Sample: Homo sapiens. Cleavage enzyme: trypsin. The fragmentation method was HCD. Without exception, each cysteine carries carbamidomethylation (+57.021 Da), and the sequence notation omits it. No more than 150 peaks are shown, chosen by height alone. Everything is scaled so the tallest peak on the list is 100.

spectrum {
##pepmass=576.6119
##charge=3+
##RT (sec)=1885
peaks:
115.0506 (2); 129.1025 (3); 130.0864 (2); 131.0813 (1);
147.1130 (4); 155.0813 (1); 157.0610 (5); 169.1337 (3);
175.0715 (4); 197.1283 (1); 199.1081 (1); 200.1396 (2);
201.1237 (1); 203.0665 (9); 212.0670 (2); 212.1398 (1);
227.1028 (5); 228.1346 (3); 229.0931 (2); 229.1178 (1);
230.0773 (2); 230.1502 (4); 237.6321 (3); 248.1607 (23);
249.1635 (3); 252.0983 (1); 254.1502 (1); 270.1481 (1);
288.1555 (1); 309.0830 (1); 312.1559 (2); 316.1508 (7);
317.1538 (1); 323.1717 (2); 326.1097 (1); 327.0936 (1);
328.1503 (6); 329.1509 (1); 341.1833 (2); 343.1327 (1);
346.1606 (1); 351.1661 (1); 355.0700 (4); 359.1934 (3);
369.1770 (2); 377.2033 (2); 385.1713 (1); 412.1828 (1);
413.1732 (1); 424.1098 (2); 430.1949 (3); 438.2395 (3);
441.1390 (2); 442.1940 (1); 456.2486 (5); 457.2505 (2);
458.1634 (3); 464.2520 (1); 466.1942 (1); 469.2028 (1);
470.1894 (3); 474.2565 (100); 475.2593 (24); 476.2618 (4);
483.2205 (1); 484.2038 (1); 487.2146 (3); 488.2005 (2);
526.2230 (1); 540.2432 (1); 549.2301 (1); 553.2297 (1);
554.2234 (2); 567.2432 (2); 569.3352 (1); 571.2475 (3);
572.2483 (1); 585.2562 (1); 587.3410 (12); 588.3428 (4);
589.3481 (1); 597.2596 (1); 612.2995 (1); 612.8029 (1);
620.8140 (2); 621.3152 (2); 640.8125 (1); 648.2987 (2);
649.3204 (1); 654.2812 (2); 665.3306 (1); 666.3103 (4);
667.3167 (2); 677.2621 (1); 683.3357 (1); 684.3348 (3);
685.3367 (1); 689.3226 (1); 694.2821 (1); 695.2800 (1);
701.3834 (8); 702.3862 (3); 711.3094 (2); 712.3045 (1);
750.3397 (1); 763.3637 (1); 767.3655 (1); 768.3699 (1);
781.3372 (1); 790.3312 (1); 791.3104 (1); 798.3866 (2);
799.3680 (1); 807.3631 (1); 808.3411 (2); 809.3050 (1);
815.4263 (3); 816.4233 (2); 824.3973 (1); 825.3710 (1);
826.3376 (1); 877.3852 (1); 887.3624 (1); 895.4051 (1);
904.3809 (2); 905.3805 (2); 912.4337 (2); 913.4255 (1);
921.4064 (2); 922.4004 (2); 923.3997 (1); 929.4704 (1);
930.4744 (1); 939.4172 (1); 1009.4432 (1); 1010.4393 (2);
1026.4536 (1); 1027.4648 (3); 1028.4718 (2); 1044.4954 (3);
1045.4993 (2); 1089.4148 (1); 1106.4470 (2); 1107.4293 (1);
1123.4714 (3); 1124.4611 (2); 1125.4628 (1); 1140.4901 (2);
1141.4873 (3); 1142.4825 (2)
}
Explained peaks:
147.1130	y1+
248.1607	y2+
377.2033	y3+
474.2565	y4+
237.6321	y4++
587.3410	y5+
701.3834	y6+
815.4263	y7+
929.4704	y8+
1044.4954	y9+
620.8140	y11++
649.3204	y12++
203.0665	b2+
316.1508	b3+
430.1949	b4+
487.2146	b5+
683.3357	b7+
1026.4536	b10+
1140.4901	b11+
129.1025	y1-H2O+
130.0864	y1-NH3+
230.1502	y2-H2O+
359.1934	y3-H2O+
456.2486	y4-H2O+
229.1178	y4-NH3++
569.3352	y5-H2O+
1027.4648	y9-NH3+
612.2995	y11-NH3++
640.8125	y12-NH3++
412.1828	b4-H2O+
469.2028	b5-H2O+
470.1894	b5-NH3+
567.2432	b6-NH3+
665.3306	b7-H2O+
666.3103	b7-NH3+
781.3372	b8-NH3+
1123.4714	b11-NH3+
175.0715	a2+
288.1555	a3+
155.0813	internal GP
169.1337	internal PV-CO
197.1283	internal PV
199.1081	internal PE-CO
200.1396	internal LN-CO
227.1028	internal PE
228.1346	internal LN
229.0931	internal NN
230.0773	internal DN
254.1502	internal GPV
312.1559	internal PVD
328.1503	internal PET
369.1770	internal GPVD
458.1634	internal DNNN
540.2432	internal PVDNN
654.2812	internal PVDNNN
249.1635	y2+ isotope
317.1538	b3+ isotope
329.1509	internal PET isotope
457.2505	y4-H2O+ isotope
475.2593	y4+ isotope
476.2618	y4+ 2nd isotope
588.3428	y5+ isotope
589.3481	y5+ 2nd isotope
612.8029	y11-NH3++ isotope
621.3152	y11++ isotope
667.3167	b7-NH3+ isotope
684.3348	b7+ isotope
685.3367	b7+ 2nd isotope
702.3862	y6+ isotope
816.4233	y7+ isotope
930.4744	y8+ isotope
1028.4718	y9-NH3+ isotope
1045.4993	y9+ isotope
1141.4873	b11+ isotope
1142.4825	b11+ 2nd isotope
Suggested sequence: SDLNGPVDNNNIPETK via the M+1 peak [90%]
Mods: none; Chemical formula: C71H115N21O29; Theoretical neutral mass: 1725.8170 Da; Protein match: Amyloid-beta A4 precursor protein-binding family A member 2 (APBA2, Q99767); Species: Homo sapiens; Neutral mass: 1726.814 Da (M+1 peak); Residues the ladder does not order: S1-D2, P6-V7